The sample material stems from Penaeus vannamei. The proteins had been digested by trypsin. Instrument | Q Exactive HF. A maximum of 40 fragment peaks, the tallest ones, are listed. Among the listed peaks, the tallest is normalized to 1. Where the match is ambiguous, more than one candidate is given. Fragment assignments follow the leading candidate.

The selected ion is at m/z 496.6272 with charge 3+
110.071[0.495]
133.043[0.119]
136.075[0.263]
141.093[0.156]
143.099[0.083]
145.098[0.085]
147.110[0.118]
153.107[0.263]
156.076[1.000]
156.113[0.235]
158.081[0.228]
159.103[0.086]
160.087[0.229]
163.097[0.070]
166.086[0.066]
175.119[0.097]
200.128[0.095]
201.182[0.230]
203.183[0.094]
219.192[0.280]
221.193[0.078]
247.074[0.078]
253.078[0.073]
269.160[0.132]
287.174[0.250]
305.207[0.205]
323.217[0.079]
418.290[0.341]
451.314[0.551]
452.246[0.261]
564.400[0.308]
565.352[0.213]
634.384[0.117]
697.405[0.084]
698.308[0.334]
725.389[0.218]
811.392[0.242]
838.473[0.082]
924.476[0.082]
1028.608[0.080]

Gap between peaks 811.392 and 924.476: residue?
Taking the difference yields 113.084, in agreement with leucine or isoleucine (L/I), residue mass 113.084.

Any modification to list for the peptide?
Yes, it is modified: an iTRAQ 8-plex tag on the N-terminus, oxidation on M1 and an iTRAQ 8-plex tag on K7.

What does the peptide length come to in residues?
Number of residues: 7.

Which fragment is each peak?
y_1 451.314; y_2 564.400; b_1 452.246; b_3 698.308; b_4 811.392; b_5 924.476

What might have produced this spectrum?
1. [+304.2054]-M[+15.9949]MDLLLK[+304.2054] (probable)

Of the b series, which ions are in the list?
b1, b3, b4 and b5.

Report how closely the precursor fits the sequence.
Taking 496.6310 as the calculated m/z, the error equals -7.7 ppm.

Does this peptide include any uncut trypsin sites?
No missed cleavages.

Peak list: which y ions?
y1 and y2.